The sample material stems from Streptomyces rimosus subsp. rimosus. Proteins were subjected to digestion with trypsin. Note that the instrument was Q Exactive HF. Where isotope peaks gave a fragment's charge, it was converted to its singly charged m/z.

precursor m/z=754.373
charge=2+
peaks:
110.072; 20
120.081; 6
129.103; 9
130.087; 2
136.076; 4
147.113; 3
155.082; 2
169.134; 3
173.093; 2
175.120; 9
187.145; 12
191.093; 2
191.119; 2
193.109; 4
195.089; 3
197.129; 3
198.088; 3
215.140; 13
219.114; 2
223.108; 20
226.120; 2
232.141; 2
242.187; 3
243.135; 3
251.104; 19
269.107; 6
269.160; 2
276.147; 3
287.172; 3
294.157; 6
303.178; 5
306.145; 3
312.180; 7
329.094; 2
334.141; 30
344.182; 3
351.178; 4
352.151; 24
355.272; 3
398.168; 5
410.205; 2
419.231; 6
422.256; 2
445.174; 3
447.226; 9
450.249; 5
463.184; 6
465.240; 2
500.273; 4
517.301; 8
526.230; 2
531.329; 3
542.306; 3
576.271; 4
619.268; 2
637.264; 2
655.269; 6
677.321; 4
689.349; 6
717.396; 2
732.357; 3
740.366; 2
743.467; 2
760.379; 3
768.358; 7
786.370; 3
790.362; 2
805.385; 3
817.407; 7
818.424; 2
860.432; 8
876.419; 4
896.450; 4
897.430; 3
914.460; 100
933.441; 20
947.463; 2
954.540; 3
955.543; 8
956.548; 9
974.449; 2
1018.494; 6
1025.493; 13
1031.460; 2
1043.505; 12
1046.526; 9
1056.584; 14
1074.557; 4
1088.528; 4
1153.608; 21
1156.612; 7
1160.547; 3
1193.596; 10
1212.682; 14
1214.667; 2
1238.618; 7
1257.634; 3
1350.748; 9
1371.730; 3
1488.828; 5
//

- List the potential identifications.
  SYTIEPGAGDQELK [0.90]

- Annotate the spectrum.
  129.103 (y1-18), 130.087 (y1-17), 136.076 (immonium Y), 147.113 (y1), 155.082 (internal PG), 187.145 (internal TI-28), 197.129 (internal TI-18), 215.140 (internal TI), 223.108 (a2), 226.120 (internal PGA), 242.187 (y2-18), 243.135 (internal IE), 251.104 (b2), 334.141 (b3-18), 344.182 (internal TIE), 352.151 (b3), 398.168 (internal PGAGD), 447.226 (b4-18), 465.240 (b4), 500.273 (y4-17), 517.301 (y4), 526.230 (internal PGAGDQ), 576.271 (b5-18), 689.349 (y6), 760.379 (y7), 817.407 (y8), 876.419 (b9), 896.450 (y9-18), 897.430 (y9-17), 914.460 (y9), 1025.493 (y10-18), 1043.505 (y10), 1257.634 (y12)

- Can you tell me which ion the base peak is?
  m/z: 914.460 | Ion: y9 | Description: the last 9 residues (PGAGDQELK), charge 1+

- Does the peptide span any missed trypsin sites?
  None.